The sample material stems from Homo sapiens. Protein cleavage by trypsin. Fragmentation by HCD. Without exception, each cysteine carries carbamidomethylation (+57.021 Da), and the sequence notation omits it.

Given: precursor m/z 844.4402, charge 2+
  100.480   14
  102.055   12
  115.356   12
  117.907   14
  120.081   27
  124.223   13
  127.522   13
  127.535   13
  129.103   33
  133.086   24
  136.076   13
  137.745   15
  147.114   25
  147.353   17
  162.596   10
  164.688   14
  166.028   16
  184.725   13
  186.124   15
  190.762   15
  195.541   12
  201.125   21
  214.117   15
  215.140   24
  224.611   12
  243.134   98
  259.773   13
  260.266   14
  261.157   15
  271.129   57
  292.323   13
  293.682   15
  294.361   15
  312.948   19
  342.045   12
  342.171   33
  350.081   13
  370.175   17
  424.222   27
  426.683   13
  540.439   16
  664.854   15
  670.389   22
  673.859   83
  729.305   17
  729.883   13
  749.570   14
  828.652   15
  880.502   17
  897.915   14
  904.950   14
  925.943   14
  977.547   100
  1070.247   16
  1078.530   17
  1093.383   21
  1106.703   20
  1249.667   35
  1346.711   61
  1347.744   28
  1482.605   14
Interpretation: [Acetyl]-DLAPGTNPPFLVYNK
Confidence: 0.99
Modified residues: acetylation on the N-terminus
Chemical formula: C79H118N18O23
Theoretical neutral mass: 1686.8617 Da
Mass error: +2.4 ppm
Matched intensity: 48%
Bond coverage: 8 of 14
Stretches of unproven order: D1-L2, G5-N7, P9-V12
Assigned peaks:
147.114  y1
261.157  y2
424.222  y3
880.502  y7
977.547  y8
1249.667  y11
1346.711  y12
673.859  y12^2+
271.129  b2
342.171  b3
129.103  y1-H2O
664.854  y12-H2O^2+
243.134  a2
370.175  PGTN internal
120.081  immonium F
136.076  immonium Y